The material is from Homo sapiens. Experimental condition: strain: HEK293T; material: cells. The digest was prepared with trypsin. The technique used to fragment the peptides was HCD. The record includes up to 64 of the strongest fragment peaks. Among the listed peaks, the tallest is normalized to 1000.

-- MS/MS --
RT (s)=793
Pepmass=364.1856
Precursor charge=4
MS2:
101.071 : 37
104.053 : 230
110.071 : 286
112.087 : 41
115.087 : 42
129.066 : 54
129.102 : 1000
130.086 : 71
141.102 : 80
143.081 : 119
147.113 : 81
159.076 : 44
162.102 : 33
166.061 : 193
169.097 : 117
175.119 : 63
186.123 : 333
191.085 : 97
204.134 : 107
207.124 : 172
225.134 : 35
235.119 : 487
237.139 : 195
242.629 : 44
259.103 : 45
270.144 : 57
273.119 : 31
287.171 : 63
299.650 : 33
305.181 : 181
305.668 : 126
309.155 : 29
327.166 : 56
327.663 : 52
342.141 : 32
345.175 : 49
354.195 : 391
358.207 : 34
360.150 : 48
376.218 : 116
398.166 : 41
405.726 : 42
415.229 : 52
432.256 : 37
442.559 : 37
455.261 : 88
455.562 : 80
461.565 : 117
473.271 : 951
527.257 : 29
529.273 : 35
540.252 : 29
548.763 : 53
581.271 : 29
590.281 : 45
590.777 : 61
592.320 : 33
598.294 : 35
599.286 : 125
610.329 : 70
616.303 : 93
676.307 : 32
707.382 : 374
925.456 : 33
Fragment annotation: 147.113 [y1] | 204.134 [y2] | 305.181 [y3] | 376.218 [y4] | 473.271 [y5] | 237.139 [y5++] | 610.329 [y6] | 305.668 [y6++] | 707.382 [y7] | 354.195 [y7++] | 925.456 [y9] | 309.155 [y9+++] | 548.763 [y11++] | 599.286 [y12++] | 442.559 [y13+++] | 461.565 [y14+++] | 129.066 [b2] | 358.207 [b4] | 415.229 [b5] | 529.273 [b6] | 616.303 [b7] | 129.102 [y1-H2O] | 130.086 [y1-NH3] | 186.123 [y2-H2O] | 287.171 [y3-H2O] | 455.261 [y5-H2O] | 592.320 [y6-H2O] | 540.252 [y11-NH3++] | 590.281 [y12-H2O++] | 590.777 [y12-NH3++] | 598.294 [b7-H2O] | 299.650 [b7-H2O++] | 101.071 [a2] | 141.102 [int. PA-CO] | 159.076 [int. TG] | 169.097 [int. PA] | 207.124 [int. PH-CO] | 235.119 [int. PH] | 259.103 [int. GNS] | 270.144 [int. PAT] | 273.119 [int. TGN] | 327.166 [int. PATG] | 360.150 [int. TGNS] | 104.053 [imm. M] | 110.071 [imm. H]
Call: AGKTGNSMPHPATGK, probability 99%
Calculated mass: 1452.7143 Da; Mass error: -0.7 ppm; Backbone bonds with an ion: 14 of 14; Source protein: Treacle protein (TCOF1, Q13428); Protein's organism: Homo sapiens; Precursor neutral mass: 1452.713 Da; Residues whose order the peaks leave open: none